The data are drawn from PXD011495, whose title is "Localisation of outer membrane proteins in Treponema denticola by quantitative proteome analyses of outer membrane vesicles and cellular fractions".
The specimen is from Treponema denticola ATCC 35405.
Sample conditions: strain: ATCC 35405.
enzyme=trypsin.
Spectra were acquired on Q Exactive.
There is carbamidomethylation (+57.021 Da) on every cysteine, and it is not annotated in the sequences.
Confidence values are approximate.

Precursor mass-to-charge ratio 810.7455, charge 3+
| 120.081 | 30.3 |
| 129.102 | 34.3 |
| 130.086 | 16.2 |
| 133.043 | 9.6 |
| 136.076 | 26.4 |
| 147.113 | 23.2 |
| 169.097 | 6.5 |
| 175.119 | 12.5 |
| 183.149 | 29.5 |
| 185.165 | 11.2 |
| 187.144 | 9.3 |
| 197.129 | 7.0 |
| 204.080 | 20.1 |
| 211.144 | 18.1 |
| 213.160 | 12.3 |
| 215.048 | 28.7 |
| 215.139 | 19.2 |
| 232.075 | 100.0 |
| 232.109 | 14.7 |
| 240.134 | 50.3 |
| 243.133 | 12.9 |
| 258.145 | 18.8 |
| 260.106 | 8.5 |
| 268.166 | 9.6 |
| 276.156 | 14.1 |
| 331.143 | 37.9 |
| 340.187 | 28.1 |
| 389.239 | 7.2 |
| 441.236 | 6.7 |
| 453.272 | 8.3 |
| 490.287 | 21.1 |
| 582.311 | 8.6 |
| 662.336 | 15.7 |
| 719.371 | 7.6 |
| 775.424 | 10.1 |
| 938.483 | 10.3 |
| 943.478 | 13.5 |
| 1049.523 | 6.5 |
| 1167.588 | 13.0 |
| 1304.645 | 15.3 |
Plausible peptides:
* ACVLTPIELEHTQYLGDTLEK	confident
PTMs: only the fixed ones
Formula: C107H172N26O36S
Calculated mass: 2429.2148 Da
Explained intensity: 82%
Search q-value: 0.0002
Observed mass: 2429.215 Da
Residues whose order the peaks leave open: A1-C2, L4-T5, P6-E10, T12-Q13, G16-D17
Interpreted peaks:
| 120.081 | 30.3 | n/a
| 129.102 | 34.3 | y1-H2O
| 130.086 | 16.2 | y1-NH3
| 133.043 | 9.6 | imm. C(cam)
| 136.076 | 26.4 | imm. Y
| 147.113 | 23.2 | y1
| 169.097 | 6.5 | n/a
| 175.119 | 12.5 | n/a
| 183.149 | 29.5 | internal PI-CO
| 185.165 | 11.2 | internal VL-CO
| 187.144 | 9.3 | internal LT-CO
| 197.129 | 7.0 | internal LT-H2O
| 204.080 | 20.1 | a2
| 211.144 | 18.1 | internal PI
| 213.160 | 12.3 | internal VL
| 215.048 | 28.7 | n/a
| 215.139 | 19.2 | internal LT
| 232.075 | 100.0 | b2
| 232.109 | 14.7 | internal CV-CO
| 240.134 | 50.3 | n/a
| 243.133 | 12.9 | internal IE
| 258.145 | 18.8 | y2-H2O
| 260.106 | 8.5 | internal CV
| 268.166 | 9.6 | n/a
| 276.156 | 14.1 | y2
| 331.143 | 37.9 | b3
| 340.187 | 28.1 | internal PIE
| 389.239 | 7.2 | y3
| 441.236 | 6.7 | internal TPIE
| 453.272 | 8.3 | internal PIEL
| 490.287 | 21.1 | y4
| 582.311 | 8.6 | internal PIELE
| 662.336 | 15.7 | y6
| 719.371 | 7.6 | internal PIELEH
| 775.424 | 10.1 | y7
| 938.483 | 10.3 | y8
| 943.478 | 13.5 | y16^2+
| 1049.523 | 6.5 | y9-NH3
| 1167.588 | 13.0 | y10
| 1304.645 | 15.3 | y11